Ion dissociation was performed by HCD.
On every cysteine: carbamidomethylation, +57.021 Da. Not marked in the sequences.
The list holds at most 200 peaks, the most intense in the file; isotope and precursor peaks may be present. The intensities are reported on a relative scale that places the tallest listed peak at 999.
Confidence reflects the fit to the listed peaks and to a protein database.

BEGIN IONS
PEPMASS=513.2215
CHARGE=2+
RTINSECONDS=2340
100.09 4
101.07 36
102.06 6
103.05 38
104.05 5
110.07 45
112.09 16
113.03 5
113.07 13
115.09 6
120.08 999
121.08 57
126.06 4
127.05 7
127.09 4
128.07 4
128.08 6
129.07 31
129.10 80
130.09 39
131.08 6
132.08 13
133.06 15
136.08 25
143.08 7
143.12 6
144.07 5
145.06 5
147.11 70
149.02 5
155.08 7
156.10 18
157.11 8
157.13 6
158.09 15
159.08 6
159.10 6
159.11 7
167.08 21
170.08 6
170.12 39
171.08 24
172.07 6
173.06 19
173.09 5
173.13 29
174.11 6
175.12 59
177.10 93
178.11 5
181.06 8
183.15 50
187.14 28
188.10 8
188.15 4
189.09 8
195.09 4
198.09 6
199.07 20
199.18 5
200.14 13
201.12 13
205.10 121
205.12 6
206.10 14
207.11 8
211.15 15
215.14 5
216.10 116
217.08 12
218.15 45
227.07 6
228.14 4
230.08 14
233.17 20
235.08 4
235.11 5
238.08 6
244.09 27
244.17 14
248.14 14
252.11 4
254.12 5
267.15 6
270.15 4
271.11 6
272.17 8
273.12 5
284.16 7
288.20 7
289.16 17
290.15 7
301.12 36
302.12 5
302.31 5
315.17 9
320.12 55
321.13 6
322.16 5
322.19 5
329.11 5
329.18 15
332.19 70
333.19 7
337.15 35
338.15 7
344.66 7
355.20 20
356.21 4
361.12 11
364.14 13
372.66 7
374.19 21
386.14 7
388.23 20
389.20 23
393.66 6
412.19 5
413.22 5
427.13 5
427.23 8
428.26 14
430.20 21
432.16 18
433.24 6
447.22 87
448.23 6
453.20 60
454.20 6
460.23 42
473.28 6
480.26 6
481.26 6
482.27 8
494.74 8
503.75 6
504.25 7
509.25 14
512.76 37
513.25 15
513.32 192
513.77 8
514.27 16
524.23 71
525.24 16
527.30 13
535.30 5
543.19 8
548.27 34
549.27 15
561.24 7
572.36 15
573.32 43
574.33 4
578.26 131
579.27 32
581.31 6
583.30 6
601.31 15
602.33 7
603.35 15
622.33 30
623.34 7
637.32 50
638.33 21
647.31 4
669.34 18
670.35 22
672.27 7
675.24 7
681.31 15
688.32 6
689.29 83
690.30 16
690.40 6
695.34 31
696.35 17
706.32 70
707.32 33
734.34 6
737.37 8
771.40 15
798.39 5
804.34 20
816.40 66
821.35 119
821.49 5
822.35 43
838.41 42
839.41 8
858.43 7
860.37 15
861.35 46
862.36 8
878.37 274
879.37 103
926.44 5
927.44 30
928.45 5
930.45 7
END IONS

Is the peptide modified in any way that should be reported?
No, nothing to report.

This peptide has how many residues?
Residue count: 9.

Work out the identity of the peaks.
y1 +K = 147.11, y2 +A = 218.15, y3 +N = 332.19, y4 +D = 447.22, y5 +M = 578.26, y6 +Q = 706.32, y7 +D = 821.35, y8 +G = 878.37, b2 +FG = 205.10, b3 +D = 320.12, y1-H2O = 129.10, y1-NH3 = 130.09, y2-H2O = 200.14, y2-NH3 = 201.12, y3-NH3 = 315.17, y4-NH3 = 430.20, y5-NH3 = 561.24, y6-H2O = 688.32, y6-NH3 = 689.29, y6-H2O++ = 344.66, y8-NH3 = 861.35, a2 = 177.10, GD-CO internal = 145.06, GD internal = 173.06, DQ-CO internal = 216.10, DN internal = 230.08, DQ internal = 244.09, GDQ internal = 301.12, MDN internal = 361.12, GDQM internal = 432.16, imm. Q = 101.07, imm. M = 104.05, imm. F = 120.08, imm. F M+1 = 121.08, a2 M+1 = 178.11, b2 M+1 = 206.10, GDQ internal M+1 = 302.12, b3 M+1 = 321.13, y5 M+1 = 579.27, y6-NH3 M+1 = 690.30, y6 M+1 = 707.32, y7 M+1 = 822.35, y8-NH3 M+1 = 862.36, y8 M+1 = 879.37

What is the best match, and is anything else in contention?
FGDQMDNAK (almost certain, 99%)

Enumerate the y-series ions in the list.
y1, y2, y3, y4, y5, y6, y7 and y8.

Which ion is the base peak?
What appears at m/z 120.08 is imm. F, namely the immonium ion of phenylalanine.